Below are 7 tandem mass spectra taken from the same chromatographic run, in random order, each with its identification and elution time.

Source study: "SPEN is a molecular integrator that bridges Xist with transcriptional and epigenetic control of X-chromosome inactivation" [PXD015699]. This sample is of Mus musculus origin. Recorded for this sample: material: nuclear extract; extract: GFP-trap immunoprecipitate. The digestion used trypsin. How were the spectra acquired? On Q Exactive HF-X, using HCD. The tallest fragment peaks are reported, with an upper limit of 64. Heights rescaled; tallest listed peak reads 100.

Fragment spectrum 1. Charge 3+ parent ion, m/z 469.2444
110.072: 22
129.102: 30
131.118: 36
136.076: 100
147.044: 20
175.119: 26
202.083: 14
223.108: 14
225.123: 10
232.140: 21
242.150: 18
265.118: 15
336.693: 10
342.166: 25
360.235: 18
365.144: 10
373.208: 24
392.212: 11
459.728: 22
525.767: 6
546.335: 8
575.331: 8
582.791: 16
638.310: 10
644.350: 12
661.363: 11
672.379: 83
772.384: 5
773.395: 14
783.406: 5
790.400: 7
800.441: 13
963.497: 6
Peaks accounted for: 175.119 is y(1); 232.140 is y(2); 360.235 is y(3); 575.331 is y(5); 672.379 is y(6); 336.693 is y(6)++; 800.441 is y(7); 963.497 is y(8); 525.767 is y(9)++; 582.791 is y(10)++; 242.150 is b(2); 783.406 is y(7)-NH3; 392.212 is y(7)-NH3++; 638.310 is y(11)-NH3++; 225.123 is b(2)-NH3; 202.083 is int. NS; 365.144 is int. NSY; 136.076 is imm(Y)
Candidate peptides:
1) LQNSYQPTNKGR, probability 0.99
tR = 20.9 min

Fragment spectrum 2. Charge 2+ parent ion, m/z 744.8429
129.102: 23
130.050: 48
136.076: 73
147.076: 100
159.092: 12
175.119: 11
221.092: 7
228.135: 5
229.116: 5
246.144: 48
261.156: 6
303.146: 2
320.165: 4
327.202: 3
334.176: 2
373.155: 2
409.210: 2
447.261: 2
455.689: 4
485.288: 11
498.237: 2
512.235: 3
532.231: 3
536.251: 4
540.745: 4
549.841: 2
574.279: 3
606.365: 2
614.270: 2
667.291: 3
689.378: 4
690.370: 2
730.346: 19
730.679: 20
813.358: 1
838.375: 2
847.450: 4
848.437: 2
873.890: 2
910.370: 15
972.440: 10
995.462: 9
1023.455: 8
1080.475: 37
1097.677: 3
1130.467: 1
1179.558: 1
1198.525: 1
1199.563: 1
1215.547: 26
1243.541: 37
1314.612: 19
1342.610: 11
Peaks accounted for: 147.076 is y(1); 246.144 is y(2); 409.210 is y(3); 536.251 is b(4); 667.291 is b(5); 910.370 is b(7); 455.689 is b(7)++; 1023.455 is b(8); 512.235 is b(8)++; 1080.475 is b(9); 540.745 is b(9)++; 1243.541 is b(10); 1342.610 is b(11); 130.050 is y(1)-NH3; 228.135 is y(2)-H2O; 229.116 is y(2)-NH3; 303.146 is b(2)-NH3; 532.231 is b(9)-NH3++; 995.462 is a(8); 1215.547 is a(10); 1314.612 is a(11); 221.092 is int. GY; 334.176 is int. LGY; 136.076 is imm(Y)
Candidate peptides:
1) YRSEMENLGYVQ, probability 0.99
tR = 49.8 min

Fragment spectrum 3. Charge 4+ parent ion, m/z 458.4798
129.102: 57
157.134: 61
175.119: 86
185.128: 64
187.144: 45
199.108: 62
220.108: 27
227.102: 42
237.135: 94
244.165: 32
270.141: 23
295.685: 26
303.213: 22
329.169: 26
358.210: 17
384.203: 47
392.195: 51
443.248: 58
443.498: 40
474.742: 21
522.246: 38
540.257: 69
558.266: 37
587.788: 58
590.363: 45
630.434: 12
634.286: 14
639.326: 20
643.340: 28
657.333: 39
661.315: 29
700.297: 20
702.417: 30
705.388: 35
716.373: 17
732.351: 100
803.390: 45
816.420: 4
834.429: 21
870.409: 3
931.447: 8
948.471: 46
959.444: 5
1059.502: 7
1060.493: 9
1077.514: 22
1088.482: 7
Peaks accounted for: 175.119 is y(1); 303.213 is y(2); 590.363 is y(5); 295.685 is y(5)++; 705.388 is y(6); 834.429 is y(7); 948.471 is y(8); 474.742 is y(8)++; 1077.514 is y(9); 587.788 is y(10)++; 392.195 is y(10)+++; 237.135 is b(2); 384.203 is b(3); 558.266 is b(5); 657.333 is b(6); 329.169 is b(6)++; 816.420 is y(7)-H2O; 931.447 is y(8)-NH3; 1059.502 is y(9)-H2O; 1060.493 is y(9)-NH3; 540.257 is b(5)-H2O; 639.326 is b(6)-H2O; 199.108 is int. PE-CO; 227.102 is int. PE
Candidate peptides:
1) VHFSSVPENEDSSLKR, probability 0.99
tR = 31.5 min

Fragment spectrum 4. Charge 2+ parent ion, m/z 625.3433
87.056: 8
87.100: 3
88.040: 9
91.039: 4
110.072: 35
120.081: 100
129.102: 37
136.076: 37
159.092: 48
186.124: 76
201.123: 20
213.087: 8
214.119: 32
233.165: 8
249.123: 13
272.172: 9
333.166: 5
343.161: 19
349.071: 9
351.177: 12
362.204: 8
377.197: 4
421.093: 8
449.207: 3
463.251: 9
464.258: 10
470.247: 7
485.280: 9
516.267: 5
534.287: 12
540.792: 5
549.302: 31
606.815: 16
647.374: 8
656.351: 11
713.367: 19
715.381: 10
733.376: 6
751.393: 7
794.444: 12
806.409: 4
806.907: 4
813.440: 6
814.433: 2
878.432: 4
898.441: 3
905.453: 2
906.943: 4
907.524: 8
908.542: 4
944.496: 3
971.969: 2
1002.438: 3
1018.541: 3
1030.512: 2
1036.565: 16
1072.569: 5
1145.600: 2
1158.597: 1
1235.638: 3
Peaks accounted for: 362.204 is y(3); 463.251 is y(4); 534.287 is y(5); 647.374 is y(6); 794.444 is y(7); 907.524 is y(8); 1036.565 is y(9); 214.119 is b(2); 343.161 is b(3); 129.102 is y(1)-H2O; 87.056 is a(1); 186.124 is a(2); 120.081 is imm(F)
Candidate peptides:
1) NVELFIATSQK, probability 0.99
tR = 56.5 min

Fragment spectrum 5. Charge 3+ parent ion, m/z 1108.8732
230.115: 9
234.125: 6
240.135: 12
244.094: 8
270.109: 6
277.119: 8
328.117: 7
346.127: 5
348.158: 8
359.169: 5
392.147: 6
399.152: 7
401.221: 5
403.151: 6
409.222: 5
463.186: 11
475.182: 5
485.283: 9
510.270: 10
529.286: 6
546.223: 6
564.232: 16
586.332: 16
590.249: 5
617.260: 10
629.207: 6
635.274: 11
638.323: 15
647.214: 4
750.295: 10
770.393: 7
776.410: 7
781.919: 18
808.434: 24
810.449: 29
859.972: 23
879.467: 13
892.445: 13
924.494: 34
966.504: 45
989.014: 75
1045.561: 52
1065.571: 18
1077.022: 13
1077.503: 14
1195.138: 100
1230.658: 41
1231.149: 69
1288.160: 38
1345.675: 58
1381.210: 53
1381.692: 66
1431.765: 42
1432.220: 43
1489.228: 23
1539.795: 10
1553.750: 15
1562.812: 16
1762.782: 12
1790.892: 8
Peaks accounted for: 401.221 is y(3); 810.449 is y(7); 1562.812 is y(15); 781.919 is y(15)++; 859.972 is y(16)++; 924.494 is y(17)++; 989.014 is y(18)++; 1045.561 is y(19)++; 1195.138 is y(22)++; 1230.658 is y(23)++; 1288.160 is y(24)++; 1345.675 is y(25)++; 1381.210 is y(26)++; 1489.228 is y(28)++; 1553.750 is y(29)++; 348.158 is b(3); 463.186 is b(4); 564.232 is b(5); 635.274 is b(6); 750.295 is b(7); 1762.782 is b(16); 546.223 is b(5)-H2O; 617.260 is b(6)-H2O; 240.135 is int. PAA; 244.094 is int. DAG; 277.119 is int. FE; 328.117 is int. EDT-H2O; 346.127 is int. EDT; 392.147 is int. FED; 510.270 is int. PPFPA
Candidate peptides:
1) AFEDTADDAGELIEERPPFPAATAPLAQPER, probability 0.99
tR = 81.0 min

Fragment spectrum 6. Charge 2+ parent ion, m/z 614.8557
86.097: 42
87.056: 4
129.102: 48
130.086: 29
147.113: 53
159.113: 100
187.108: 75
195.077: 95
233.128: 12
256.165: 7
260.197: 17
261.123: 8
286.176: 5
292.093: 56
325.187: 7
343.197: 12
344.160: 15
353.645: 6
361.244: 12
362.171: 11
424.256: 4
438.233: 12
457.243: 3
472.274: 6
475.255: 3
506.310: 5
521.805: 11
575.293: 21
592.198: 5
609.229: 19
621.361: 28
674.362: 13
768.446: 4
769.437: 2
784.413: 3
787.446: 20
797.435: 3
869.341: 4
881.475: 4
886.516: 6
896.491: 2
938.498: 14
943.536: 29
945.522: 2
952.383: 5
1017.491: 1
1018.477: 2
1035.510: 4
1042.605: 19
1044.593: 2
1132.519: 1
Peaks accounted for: 147.113 is y(1); 438.233 is y(3); 575.293 is y(4); 674.362 is y(5); 787.446 is y(6); 886.516 is y(7); 943.536 is y(8); 472.274 is y(8)++; 1042.605 is y(9); 521.805 is y(9)++; 187.108 is b(2); 286.176 is b(3); 343.197 is b(4); 129.102 is y(1)-H2O; 130.086 is y(1)-NH3; 325.187 is b(4)-H2O; 424.256 is b(5)-H2O; 159.113 is a(2); 256.165 is int. VVG; 86.097 is imm(L/I)
Candidate peptides:
1) SVVGVLVHYQK, probability 0.99
tR = 43.3 min

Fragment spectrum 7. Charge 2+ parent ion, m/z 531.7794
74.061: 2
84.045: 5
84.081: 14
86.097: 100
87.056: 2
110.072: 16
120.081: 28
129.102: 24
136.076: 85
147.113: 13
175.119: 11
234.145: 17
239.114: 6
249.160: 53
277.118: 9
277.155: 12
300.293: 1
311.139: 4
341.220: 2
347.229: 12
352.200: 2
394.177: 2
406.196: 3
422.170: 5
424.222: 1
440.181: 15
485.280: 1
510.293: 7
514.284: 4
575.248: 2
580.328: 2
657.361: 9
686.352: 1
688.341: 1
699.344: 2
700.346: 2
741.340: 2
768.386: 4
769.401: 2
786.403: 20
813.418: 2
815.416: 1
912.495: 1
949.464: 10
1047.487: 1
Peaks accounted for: 147.113 is y(1); 234.145 is y(2); 347.229 is y(3); 510.293 is y(4); 657.361 is y(5); 786.403 is y(6); 949.464 is y(7); 277.155 is b(2); 406.196 is b(3); 129.102 is y(1)-H2O; 768.386 is y(6)-H2O; 249.160 is a(2); 277.118 is int. EF; 311.139 is int. FY; 422.170 is int. YEF-H2O; 424.222 is int. FYL; 440.181 is int. YEF; 84.045 is imm(E-H2O); 84.081 is imm(K-NH3); 86.097 is imm(L/I); 120.081 is imm(F); 136.076 is imm(Y)
Candidate peptides:
1) LYEFYLSK, probability 0.99
tR = 59.4 min